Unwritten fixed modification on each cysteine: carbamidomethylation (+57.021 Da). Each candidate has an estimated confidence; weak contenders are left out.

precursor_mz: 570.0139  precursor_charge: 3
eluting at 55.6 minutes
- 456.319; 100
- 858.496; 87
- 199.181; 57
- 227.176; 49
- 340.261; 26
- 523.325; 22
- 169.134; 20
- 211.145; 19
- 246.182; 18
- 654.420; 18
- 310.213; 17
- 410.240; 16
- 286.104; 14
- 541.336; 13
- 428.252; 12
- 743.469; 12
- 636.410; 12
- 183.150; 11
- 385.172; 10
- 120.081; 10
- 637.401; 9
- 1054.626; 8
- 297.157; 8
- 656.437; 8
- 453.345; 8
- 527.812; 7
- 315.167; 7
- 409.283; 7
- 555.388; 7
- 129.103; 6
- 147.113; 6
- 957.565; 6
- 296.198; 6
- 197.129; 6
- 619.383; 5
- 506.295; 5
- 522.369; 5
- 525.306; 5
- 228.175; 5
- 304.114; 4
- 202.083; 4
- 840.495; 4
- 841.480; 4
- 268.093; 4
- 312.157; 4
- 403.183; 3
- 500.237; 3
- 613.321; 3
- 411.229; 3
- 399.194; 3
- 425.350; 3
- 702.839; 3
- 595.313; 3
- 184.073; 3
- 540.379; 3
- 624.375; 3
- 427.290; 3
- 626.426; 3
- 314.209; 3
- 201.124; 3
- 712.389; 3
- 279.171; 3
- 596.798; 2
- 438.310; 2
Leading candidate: LLIISNPVN(+0.98)STVPIVK
P(correct): 0.99
Close rivals: -
Mods: deamidation on N9; Chemical formula: C79H138N18O23; Precursor mass error: +1.0 ppm; Bond coverage: 13 of 15; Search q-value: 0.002; Protein's organism: Gibberella zeae; Residues whose order the peaks leave open: P13-I14
Peak annotations: y1-H2O 129.103 | y1 147.113 | internal PV-CO 169.134 | internal PI-CO 183.150 | internal SN-H2O 184.073 | internal PV 197.129 | a2 199.181 | internal IS 201.124 | internal SN 202.083 | internal PI 211.145 | b2 227.176 | y2 246.182 | internal N(+0.98)ST-H2O 286.104 | internal IIS-H2O 296.198 | internal ISN-H2O 297.157 | internal N(+0.98)ST 304.114 | internal VPI 310.213 | internal PVN(+0.98) 312.157 | internal IIS 314.209 | internal ISN 315.167 | b3 340.261 | internal VN(+0.98)ST 403.183 | internal VPIV 409.283 | a4 425.350 | internal LIIS 427.290 | internal IISN 428.252 | y4-H2O 438.310 | b4 453.345 | y4 456.319 | internal PVN(+0.98)ST 500.237 | b5-H2O 522.369 | y10++ 527.812 | b5 540.379 | y5 555.388 | a6 626.426 | b6-H2O 636.410 | b6 654.420 | y6 656.437 | y7 743.469 | y8 858.496 | y9 957.565 | y10 1054.626

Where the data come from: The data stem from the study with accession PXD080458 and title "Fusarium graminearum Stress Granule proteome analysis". The biological material was derived from Fusarium graminearum. Conditions of this sample: extract: stress granule-enriched fraction. Protease for the digest: trypsin. MS used: Q Exactive.